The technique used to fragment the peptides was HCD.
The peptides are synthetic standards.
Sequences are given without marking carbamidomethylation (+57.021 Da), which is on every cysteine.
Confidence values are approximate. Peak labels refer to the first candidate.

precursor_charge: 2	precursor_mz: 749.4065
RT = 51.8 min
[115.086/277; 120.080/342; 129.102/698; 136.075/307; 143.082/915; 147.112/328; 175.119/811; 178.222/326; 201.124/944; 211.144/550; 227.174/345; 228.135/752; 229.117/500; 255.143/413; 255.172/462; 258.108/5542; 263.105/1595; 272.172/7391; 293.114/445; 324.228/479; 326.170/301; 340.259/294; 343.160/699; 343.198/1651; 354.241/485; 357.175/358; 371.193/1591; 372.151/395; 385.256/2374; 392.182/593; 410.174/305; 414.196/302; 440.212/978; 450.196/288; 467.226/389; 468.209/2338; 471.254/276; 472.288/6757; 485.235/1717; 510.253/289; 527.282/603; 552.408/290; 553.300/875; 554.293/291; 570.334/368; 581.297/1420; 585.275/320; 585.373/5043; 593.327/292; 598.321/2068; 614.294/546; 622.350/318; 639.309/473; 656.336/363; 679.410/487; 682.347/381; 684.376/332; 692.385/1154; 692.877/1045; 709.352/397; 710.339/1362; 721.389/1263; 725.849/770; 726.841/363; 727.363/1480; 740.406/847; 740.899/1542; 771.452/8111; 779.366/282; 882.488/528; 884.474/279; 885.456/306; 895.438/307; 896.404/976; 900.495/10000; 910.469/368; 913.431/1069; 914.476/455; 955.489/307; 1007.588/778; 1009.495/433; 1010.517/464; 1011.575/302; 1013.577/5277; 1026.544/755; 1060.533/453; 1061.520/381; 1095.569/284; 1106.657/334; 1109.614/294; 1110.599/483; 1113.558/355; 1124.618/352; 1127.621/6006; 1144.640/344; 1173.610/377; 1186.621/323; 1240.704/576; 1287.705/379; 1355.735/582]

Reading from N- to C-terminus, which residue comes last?
Arginine, symbol R.

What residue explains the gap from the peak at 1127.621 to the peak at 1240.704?
The gap comes to 113.083. The residue that fits is leucine or isoleucine (L/I), residue mass 113.084.

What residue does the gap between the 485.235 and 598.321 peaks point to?
A difference of 113.086 is observed; it matches leucine or isoleucine (L/I), residue mass 113.084.

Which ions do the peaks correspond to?
175.119 = y(1) | 272.172 = y(2) | 385.256 = y(3) | 472.288 = y(4) | 585.373 = y(5) | 771.452 = y(6) | 900.495 = y(7) | 1013.577 = y(8) | 1127.621 = y(9) | 1240.704 = y(10) | 1355.735 = y(11) | 143.082 = b(2) | 258.108 = b(3) | 371.193 = b(4) | 485.235 = b(5) | 598.321 = b(6) | 727.363 = b(7) | 1113.558 = b(10) | 255.143 = y(2)-17 | 882.488 = y(7)-18 | 1109.614 = y(9)-18 | 1110.599 = y(9)-17 | 467.226 = b(5)-18 | 468.209 = b(5)-17 | 581.297 = b(6)-17 | 709.352 = b(7)-18 | 710.339 = b(7)-17 | 895.438 = b(8)-18 | 1009.495 = b(9)-17 | 115.086 = a(2) | 343.198 = a(4) | 740.406 = parent-18^2 | 740.899 = parent-17^2 | 201.124 = int IS | 211.144 = int LP | 228.135 = int LN | 229.117 = int DL | 343.160 = int DLN | 357.175 = int NLE | 414.196 = int ADLN

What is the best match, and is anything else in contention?
AADLNLEWISLPR
Match confidence: near certain
Close rivals: -

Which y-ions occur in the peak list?
y1, y2, y3, y4, y5, y6, y7, y8, y9, y10 and y11.